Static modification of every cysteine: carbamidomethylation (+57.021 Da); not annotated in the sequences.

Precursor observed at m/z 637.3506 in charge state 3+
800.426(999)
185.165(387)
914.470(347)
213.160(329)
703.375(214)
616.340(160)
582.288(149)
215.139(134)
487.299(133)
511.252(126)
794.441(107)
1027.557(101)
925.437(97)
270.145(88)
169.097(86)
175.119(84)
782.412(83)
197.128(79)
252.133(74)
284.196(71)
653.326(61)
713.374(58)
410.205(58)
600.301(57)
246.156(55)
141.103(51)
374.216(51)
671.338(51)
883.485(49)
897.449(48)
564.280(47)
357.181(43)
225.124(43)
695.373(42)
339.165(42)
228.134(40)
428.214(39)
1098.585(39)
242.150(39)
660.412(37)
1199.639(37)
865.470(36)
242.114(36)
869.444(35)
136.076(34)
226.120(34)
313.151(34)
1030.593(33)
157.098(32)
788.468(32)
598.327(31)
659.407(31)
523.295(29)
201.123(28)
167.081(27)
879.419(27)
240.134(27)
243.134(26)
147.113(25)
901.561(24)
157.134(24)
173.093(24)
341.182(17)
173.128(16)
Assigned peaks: {"int(AP-CO)": 141.103, "int(AP)": 169.097, "int(AT)": 173.093, "y1": 175.119, "a2": 185.165, "b2": 213.160, "int(EL-CO)": 215.139, "int(EL-H2O)": 225.124, "int(IN)": 228.134, "int(APA)": 240.134, "int(LQ)": 242.150, "int(EL)": 243.134, "y2": 246.156, "int(PAT-H2O)": 252.133, "int(PAT)": 270.145, "b3": 284.196, "int(APAT)": 341.182, "y3": 374.216, "int(PATSA)": 428.214, "y4": 487.299, "y5-H2O": 598.327, "y5": 616.340, "y6": 703.375, "y7-H2O": 782.412, "b9-H2O": 794.441, "y7": 800.426, "b10-H2O": 865.470, "b10": 883.485, "y8-NH3": 897.449, "y8": 914.470, "y9": 1027.557, "y10": 1098.585, "y11": 1199.639}
Peptide matches: {"IVAPATSATAINPSELQAR": 0.99}
Mods: none
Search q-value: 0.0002
Neutral mass: 1909.030 Da

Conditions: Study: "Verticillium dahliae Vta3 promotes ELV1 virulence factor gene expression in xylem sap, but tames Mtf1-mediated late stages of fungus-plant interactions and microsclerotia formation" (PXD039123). The sample material stems from Verticillium dahliae JR2. Sample details: strain: JR2; material: mycelium; medium: potato dextrose medium; time: 5 days growth; extract: GFP-Trap pull-down eluate. The sample was digested using trypsin. The mass spectrometer was Q Exactive HF. Where isotope peaks gave a fragment's charge, it was converted to its singly charged m/z.